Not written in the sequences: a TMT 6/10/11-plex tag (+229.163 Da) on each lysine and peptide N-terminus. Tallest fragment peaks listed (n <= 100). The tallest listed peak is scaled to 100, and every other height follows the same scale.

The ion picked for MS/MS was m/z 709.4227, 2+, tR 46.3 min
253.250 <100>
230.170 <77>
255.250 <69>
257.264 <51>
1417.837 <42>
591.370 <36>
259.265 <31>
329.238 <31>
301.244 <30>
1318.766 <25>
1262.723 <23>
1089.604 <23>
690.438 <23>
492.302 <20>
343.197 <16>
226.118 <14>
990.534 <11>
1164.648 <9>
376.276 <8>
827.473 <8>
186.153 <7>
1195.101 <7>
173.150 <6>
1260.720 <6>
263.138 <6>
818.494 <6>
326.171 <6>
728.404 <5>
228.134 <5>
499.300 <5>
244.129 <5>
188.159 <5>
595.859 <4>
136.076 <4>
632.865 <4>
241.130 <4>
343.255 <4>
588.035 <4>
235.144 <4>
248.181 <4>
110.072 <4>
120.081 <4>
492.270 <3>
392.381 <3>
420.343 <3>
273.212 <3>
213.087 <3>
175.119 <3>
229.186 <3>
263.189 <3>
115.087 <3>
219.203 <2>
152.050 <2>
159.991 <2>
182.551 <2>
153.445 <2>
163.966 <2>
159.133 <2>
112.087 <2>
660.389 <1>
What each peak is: 343.20 -> y(3)+ +PQV, 499.30 -> y(4)+ +R, 728.40 -> y(6)+ +QT, 827.47 -> y(7)+ +V, 1089.60 -> y(9)+ +YV, 329.24 -> b(1)+ +V, 492.30 -> b(2)+ +Y, 591.37 -> b(3)+ +V, 690.44 -> b(4)+ +V, 818.49 -> b(5)+ +Q, 228.13 -> y(2)-H2O+, 326.17 -> y(3)-NH3+, 301.24 -> a(1)+, 1417.84 -> prec+, 112.09 -> immonium R-NH3, 136.08 -> immonium Y, 230.17 -> intact tag
Possible sequences:
* VYVVQTRPQV, 0.99
Modified residues: only the fixed ones
Molecular formula: C62[13C]4H109N16[15N]O17
Theoretical neutral mass: 1416.8292 Da
Error: +1.2 ppm
Explained intensity: 42%
Cleavages seen: 7 of 9
From protein: Alpha-glucan water dikinase 1 (KIW84_043385, A0A9D4XFA3)
Order not shown by the fragments: P8-V10

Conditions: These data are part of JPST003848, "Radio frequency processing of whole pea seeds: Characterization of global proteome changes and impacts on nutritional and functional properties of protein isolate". Derived from Lathyrus oleraceus subsp. oleraceus. Conditions of this sample: material: seed protein isolate. Protein cleavage by trypsin. The data come from Q Exactive.